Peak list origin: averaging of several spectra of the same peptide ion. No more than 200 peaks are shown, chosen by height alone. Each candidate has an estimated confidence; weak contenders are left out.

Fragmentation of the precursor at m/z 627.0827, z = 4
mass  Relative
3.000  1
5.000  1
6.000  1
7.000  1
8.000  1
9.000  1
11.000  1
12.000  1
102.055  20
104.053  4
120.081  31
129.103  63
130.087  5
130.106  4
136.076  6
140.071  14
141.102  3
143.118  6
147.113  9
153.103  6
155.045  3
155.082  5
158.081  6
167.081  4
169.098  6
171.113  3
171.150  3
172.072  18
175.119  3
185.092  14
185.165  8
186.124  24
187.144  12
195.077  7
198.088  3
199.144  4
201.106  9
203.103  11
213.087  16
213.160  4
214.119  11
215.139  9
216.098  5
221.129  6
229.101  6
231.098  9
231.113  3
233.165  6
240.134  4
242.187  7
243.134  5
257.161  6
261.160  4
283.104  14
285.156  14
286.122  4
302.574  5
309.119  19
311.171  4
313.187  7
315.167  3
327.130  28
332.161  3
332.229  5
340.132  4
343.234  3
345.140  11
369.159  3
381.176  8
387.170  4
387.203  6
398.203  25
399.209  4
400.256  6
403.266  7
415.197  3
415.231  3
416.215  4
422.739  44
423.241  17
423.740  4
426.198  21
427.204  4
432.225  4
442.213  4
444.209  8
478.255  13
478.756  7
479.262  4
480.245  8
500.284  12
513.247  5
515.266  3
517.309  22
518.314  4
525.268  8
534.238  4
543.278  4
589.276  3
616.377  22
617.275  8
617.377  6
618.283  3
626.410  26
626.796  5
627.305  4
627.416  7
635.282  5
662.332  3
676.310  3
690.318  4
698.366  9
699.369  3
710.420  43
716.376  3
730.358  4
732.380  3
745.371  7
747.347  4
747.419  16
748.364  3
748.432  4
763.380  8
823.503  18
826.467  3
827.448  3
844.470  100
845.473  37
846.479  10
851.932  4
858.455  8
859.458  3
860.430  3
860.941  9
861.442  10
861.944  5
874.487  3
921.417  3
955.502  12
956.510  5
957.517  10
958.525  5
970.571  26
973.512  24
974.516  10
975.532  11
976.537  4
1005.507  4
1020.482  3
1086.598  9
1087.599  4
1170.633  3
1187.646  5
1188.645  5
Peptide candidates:
#1 ETN[+0.9840]VVLKPGMTFTIEPMVNAGKK [99%]
Modified residues: deamidation on N3
Molecular formula: C111H185N27O34S2
Monoisotopic mass: 2504.3019 Da
Explained intensity: 49%
From protein: Methionine aminopeptidase (map, P0AE18)
Location: 190-212
Order not shown by the fragments: N3-K7, P8-F12, G21-K22
Peak assignments:
147.113	y1
332.229	y3
403.266	y4
517.309	y5
616.377	y6
747.419	y7
844.470	y8
422.739	y8^2+
973.512	y9
1086.598	y10
1187.646	y11
860.941	y16^2+
1188.645	y22^2+
231.098	b2
129.103	y1-H2O
130.087	y1-NH3
500.284	y5-NH3
827.448	y8-NH3
955.502	y9-H2O
478.255	y9-H2O^2+
851.932	y16-H2O^2+
213.087	b2-H2O
102.055	a1
203.103	a2
257.161	internal-AGK
285.156	internal-VNA
286.122	internal-PGM
387.170	internal-PGMT
442.213	internal-PMVN
513.247	internal-PMVNA
534.238	internal-PGMTF
635.282	internal-PGMTFT
104.053	imm M
120.081	imm F
130.106	y1-H2O iso1
423.241	y8^2+ iso1
423.740	y8^2+ iso2
478.756	y9-H2O^2+ iso1
479.262	y9-H2O^2+ iso2
518.314	y5 iso1
617.377	y6 iso1
748.432	y7 iso1
845.473	y8 iso1
846.479	y8 iso2
861.442	y16^2+ iso1
861.944	y16^2+ iso2
956.510	y9-H2O iso1
974.516	y9 iso1
975.532	y9 iso2
976.537	y9 iso3
1087.599	y10 iso1

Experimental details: The biological source of the sample is Escherichia coli. Tandem mass spectra were obtained by HCD.